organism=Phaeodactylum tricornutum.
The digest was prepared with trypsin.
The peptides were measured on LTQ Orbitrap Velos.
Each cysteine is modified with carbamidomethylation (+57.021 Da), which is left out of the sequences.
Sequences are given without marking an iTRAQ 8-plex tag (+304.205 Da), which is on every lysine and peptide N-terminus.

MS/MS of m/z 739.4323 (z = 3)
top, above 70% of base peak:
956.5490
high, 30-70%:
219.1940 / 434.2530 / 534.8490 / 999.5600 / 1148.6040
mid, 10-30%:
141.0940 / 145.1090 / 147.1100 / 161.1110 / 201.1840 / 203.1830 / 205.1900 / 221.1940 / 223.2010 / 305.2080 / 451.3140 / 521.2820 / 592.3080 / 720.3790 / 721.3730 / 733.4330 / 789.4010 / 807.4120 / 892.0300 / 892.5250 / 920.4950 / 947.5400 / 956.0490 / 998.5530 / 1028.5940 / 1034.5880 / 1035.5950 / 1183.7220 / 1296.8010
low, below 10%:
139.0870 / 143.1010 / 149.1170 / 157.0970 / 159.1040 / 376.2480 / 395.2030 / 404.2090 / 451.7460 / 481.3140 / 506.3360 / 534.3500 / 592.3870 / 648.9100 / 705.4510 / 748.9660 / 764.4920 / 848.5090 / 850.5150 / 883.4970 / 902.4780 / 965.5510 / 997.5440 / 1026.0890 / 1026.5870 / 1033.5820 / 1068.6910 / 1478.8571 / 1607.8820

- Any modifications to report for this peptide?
  No modifications to list.

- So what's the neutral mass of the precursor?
  With 1.00728 as the proton mass, (m/z − 1.00728) × 3 = 2215.275 Da.

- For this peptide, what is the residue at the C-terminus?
  That is lysine (K).

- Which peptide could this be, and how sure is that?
  1. ESAQSIIDGGAKK (99%)

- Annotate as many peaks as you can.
  b1 434.2530; y1 451.3140; y4(2+) 506.3360; b2 521.2820; y5(2+) 534.8490; y7(2+) 648.9100; y8(2+) 705.4510; b4 720.3790; precursor-H2O(3+) 733.4330; y9(2+) 748.9660; b5-H2O 789.4010; b5 807.4120; y11(2+) 848.5090; b12(2+) 883.4970; y12(2+) 892.0300; y12(2+) 13C 892.5250; b6-H2O 902.4780; b6 920.4950; b7 1033.5820; y5 1068.6910; b8 1148.6040; y6 1183.7220; y7 1296.8010

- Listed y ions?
  y1, y4, y5, y6, y7, y8, y9, y11 and y12.